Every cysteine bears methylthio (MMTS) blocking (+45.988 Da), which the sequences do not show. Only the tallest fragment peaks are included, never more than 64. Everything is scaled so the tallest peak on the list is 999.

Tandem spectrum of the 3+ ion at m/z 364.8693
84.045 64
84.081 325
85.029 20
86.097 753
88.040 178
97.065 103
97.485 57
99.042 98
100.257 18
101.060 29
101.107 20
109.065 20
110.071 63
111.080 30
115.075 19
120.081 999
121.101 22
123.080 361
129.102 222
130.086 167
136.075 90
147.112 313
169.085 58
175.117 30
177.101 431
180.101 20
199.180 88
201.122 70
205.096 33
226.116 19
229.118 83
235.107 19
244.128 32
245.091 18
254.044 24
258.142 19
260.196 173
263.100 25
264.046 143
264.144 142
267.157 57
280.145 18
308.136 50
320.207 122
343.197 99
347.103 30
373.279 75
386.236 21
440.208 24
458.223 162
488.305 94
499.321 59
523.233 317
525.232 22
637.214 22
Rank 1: KDVDFDLIK - very strong
Error: -0.2 ppm
Bond coverage: 7 of 8
Organism: Saccharomyces cerevisiae
Measured neutral mass: 1091.586 Da
Annotation:
m/z 84.081: imm K-NH3
m/z 86.097: imm L/I
m/z 88.040: imm D
m/z 101.107: a1
m/z 120.081: imm F
m/z 129.102: y1-H2O
m/z 130.086: y1-NH3
m/z 147.112: y1
m/z 201.122: int. DL-CO
m/z 226.116: b2-H2O
m/z 229.118: int. DL
m/z 235.107: int. DF-CO
m/z 244.128: b2
m/z 260.196: y2
m/z 263.100: int. DF
m/z 343.197: b3
m/z 373.279: y3
m/z 440.208: b4-H2O
m/z 458.223: b4
m/z 488.305: y4

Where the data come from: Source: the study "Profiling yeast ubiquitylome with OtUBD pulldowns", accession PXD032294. The biological material was derived from Saccharomyces cerevisiae. Proteolytic enzyme: trypsin. Measured on Q Exactive.